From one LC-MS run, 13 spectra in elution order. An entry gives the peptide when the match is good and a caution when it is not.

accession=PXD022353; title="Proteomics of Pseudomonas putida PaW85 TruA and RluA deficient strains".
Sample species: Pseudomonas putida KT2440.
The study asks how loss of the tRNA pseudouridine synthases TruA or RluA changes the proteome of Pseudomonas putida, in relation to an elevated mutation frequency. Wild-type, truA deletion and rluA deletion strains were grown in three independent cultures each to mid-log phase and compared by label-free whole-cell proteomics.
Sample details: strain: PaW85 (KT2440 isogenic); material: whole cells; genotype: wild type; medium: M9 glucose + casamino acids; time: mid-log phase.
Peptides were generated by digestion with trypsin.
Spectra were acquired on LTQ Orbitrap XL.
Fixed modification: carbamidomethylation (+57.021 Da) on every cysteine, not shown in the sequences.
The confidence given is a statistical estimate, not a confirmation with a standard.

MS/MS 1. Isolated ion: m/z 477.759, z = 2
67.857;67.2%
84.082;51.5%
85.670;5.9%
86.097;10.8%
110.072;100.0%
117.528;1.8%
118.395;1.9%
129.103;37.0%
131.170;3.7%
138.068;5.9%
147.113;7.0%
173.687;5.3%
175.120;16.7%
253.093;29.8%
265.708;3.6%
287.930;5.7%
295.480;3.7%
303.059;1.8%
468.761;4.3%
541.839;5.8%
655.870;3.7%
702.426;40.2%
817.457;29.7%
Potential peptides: {"HDGQLTKR": "probable, 85%", "HDGQITKR": "unlikely, 5%"}
Species: Pseudomonas putida
Peak annotations under the best match: 175.120 y1+, 702.426 y6+, 817.457 y7+, 253.093 b2+, 468.761 prec-H2O++, 84.082 imm. K-NH3, 86.097 imm. L/I, 110.072 imm. H

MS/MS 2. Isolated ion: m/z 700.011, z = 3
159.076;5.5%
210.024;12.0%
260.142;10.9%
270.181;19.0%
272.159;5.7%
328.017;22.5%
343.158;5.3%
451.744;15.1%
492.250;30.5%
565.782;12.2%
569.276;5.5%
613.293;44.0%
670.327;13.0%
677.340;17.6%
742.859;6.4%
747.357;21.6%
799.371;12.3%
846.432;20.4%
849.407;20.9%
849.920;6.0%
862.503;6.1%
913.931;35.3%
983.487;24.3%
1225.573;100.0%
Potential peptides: {"SAIENVMKPDTLETHQER": "confident, 99%"}
Species: Pseudomonas putida
Peak annotations: 569.276 y4+, 670.327 y5+, 799.371 y6+, 1225.573 y10+, 613.293 y10++, 677.340 y11++, 742.859 y12++, 849.407 y14++, 913.931 y15++, 159.076 b2+, 272.159 b3+, 260.142 internal MK, 343.158 internal ENV

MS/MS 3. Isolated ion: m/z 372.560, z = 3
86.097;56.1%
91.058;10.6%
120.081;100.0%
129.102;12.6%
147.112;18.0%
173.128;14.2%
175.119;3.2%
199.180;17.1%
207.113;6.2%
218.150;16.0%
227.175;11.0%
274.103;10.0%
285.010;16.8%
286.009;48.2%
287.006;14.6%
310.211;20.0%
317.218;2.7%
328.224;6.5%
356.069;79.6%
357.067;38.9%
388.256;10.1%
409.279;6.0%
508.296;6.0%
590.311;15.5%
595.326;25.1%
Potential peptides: {"LITVVSDAVAK": "confident, 99%"}
Species: Pseudomonas putida
Peak annotations: 147.112 y1+, 218.150 y2+, 317.218 y3+, 388.256 y4+, 590.311 y6+, 227.175 b2+, 328.224 b3+, 129.102 y1-H2O+, 310.211 b3-H2O+, 409.279 b4-H2O+, 199.180 a2+, 274.103 internal SDA, 86.097 imm. L/I

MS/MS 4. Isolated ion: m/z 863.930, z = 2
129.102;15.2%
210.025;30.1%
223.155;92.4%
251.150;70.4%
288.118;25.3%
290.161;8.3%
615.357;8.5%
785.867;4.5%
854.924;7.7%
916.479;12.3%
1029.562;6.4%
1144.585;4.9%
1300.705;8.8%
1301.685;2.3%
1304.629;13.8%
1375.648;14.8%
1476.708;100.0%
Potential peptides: {"HITACDISVDAVQAAR": "probable, 90%"}
Species: Pseudomonas putida
Peak annotations: 615.357 y6+, 916.479 y9+, 1029.562 y10+, 1144.585 y11+, 1304.629 y12+, 1375.648 y13+, 1476.708 y14+, 251.150 b2+, 223.155 a2+, 854.924 prec-H2O++

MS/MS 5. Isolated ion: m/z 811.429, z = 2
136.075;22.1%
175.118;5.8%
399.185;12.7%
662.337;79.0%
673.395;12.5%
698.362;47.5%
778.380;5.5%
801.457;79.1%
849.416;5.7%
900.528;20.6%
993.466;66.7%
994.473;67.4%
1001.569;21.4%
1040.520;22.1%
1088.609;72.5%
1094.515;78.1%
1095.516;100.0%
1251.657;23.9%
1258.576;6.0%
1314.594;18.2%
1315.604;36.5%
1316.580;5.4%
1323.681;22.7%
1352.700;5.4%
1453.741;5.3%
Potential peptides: {"APTTYSTVGAGSQILR": "confident, 99%"}
Species: Pseudomonas putida
Peak annotations: 175.118 y1+, 673.395 y6+, 801.457 y8+, 900.528 y9+, 1001.569 y10+, 1088.609 y11+, 1251.657 y12+, 1352.700 y13+, 1453.741 y14+, 136.075 imm. Y

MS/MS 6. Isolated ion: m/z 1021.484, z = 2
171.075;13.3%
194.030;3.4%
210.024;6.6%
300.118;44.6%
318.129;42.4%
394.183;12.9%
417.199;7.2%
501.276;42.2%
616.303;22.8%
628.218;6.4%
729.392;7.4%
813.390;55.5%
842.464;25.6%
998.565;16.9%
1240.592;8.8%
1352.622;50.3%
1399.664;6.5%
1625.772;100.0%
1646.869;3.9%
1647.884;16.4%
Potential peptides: {"STEVPEDNGDGVLIDSPAAR": "probable, 90%"}
Species: Pseudomonas putida
Peak annotations: 501.276 y5+, 616.303 y6+, 729.392 y7+, 842.464 y8+, 998.565 y10+, 1399.664 y14+, 1625.772 y16+, 813.390 y16++, 318.129 b3+, 417.199 b4+, 171.075 b2-H2O+, 300.118 b3-H2O+, 628.218 internal PEDNGD

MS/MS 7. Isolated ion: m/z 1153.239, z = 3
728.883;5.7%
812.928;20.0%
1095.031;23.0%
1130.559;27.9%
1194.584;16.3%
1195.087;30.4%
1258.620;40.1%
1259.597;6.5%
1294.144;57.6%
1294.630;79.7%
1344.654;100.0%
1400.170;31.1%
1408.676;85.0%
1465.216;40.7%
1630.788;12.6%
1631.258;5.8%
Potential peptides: {"VVDNTLQTAQQAYEASNPAPVRQEQPAVNYR": "probable, 90%"}
Species: Pseudomonas putida
Peak annotations: 728.883 y12++, 812.928 y14++, 1095.031 y19++, 1130.559 y20++, 1194.584 y21++, 1258.620 y22++, 1294.144 y23++, 1344.654 y24++, 1408.676 y25++, 1465.216 y26++, 1400.170 y25-NH3++, 1195.087 y21++ 13C

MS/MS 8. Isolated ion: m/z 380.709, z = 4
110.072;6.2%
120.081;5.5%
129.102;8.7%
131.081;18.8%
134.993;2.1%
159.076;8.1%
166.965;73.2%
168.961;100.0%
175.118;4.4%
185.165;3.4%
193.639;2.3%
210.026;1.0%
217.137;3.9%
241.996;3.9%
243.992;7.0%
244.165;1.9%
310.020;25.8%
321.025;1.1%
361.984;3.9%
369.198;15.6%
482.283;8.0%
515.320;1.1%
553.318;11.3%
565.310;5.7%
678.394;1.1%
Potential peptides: {"SAATIHAALMALGHR": "probable, 90%"}
Species: Pseudomonas putida
Peak annotations: 175.118 y1+, 369.198 y3+, 482.283 y4+, 553.318 y5+, 159.076 b2+, 131.081 a2+, 110.072 imm. H

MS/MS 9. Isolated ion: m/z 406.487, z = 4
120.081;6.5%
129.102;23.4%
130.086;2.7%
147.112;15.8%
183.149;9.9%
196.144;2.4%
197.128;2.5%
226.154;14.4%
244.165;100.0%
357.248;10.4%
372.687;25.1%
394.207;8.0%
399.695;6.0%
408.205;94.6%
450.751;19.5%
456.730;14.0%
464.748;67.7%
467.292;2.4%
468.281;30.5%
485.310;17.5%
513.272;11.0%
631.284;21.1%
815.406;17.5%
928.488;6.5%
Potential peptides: {"KYSDHIALPIQLPK": "confident, 99%"}
Species: Pseudomonas putida
Peak annotations: 147.112 y1+, 244.165 y2+, 357.248 y3+, 485.310 y4+, 631.284 b5+, 372.687 b6++, 815.406 b7+, 408.205 b7++, 928.488 b8+, 464.748 b8++, 513.272 b9++, 129.102 y1-H2O+, 130.086 y1-NH3+, 226.154 y2-H2O+, 468.281 y4-NH3+, 399.695 b7-NH3++

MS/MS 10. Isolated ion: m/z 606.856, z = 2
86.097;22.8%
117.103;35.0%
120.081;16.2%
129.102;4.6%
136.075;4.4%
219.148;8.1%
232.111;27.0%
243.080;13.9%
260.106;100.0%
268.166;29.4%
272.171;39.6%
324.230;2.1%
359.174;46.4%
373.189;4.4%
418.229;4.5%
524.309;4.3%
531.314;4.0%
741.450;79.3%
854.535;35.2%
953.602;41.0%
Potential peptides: {"VCVLPLLAEAK": "confident, 99%"}
Species: Pseudomonas putida
Peak annotations: 418.229 y4+, 531.314 y5+, 741.450 y7+, 854.535 y8+, 953.602 y9+, 260.106 b2+, 359.174 b3+, 129.102 y1-H2O+, 232.111 a2+, 324.230 internal LPL, 373.189 internal CVL, 524.309 internal PLLAE, 86.097 imm. L/I

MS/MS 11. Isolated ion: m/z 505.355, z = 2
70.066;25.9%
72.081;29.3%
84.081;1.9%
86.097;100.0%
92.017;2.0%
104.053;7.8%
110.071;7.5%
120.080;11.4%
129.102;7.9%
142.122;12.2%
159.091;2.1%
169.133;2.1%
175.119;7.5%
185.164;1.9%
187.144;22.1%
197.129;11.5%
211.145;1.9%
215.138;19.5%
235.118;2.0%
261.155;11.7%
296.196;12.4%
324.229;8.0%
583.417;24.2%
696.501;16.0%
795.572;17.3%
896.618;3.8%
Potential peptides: {"LTVLPLLLK": "confident, 99%"}
Species: Pseudomonas putida
Peak annotations: 583.417 y5+, 696.501 y6+, 795.572 y7+, 896.618 y8+, 215.138 b2+, 129.102 y1-H2O+, 197.129 b2-H2O+, 296.196 b3-H2O+, 187.144 a2+, 211.145 internal LP, 324.229 internal LPL, 70.066 imm. P, 72.081 imm. V, 84.081 imm. K-NH3, 86.097 imm. L/I

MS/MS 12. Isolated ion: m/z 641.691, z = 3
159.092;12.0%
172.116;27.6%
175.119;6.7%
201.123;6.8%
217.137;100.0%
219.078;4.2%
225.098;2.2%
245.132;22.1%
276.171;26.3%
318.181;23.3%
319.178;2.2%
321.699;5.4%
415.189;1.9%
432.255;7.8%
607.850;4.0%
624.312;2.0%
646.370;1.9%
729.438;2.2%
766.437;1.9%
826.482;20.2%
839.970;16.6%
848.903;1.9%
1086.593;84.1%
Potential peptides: {"MIFGIFKPYPSPLISGR": "confident, 99%"}
Species: Pseudomonas putida
Peak annotations: 175.119 y1+, 319.178 y3+, 432.255 y4+, 321.699 y6++, 729.438 y7+, 826.482 y8+, 1086.593 y10+, 607.850 y11++, 766.437 y14++, 839.970 y15++, 245.132 b2+, 217.137 a2+, 201.123 internal IS, 276.171 internal FK, 318.181 internal IFG

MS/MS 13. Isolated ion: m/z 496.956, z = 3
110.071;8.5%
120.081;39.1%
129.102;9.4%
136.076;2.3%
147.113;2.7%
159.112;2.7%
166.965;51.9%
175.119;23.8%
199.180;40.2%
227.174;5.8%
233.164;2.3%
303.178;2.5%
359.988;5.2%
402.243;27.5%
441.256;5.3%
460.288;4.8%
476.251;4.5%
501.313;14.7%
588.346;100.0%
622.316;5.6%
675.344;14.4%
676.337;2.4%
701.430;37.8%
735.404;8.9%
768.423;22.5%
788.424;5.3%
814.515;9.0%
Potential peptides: {"FGLSAAQLLSVVQR": "possible, 50%", "FGLSAAQLISVVQR": "possible, 50%"}
Peak annotations under the best match: 175.119 y1+, 303.178 y2+, 402.243 y3+, 501.313 y4+, 588.346 y5+, 701.430 y6+, 814.515 y7+, 476.251 b5+, 675.344 b7+, 788.424 b8+, 199.180 internal LL-CO, 227.174 internal LL, 120.081 imm. F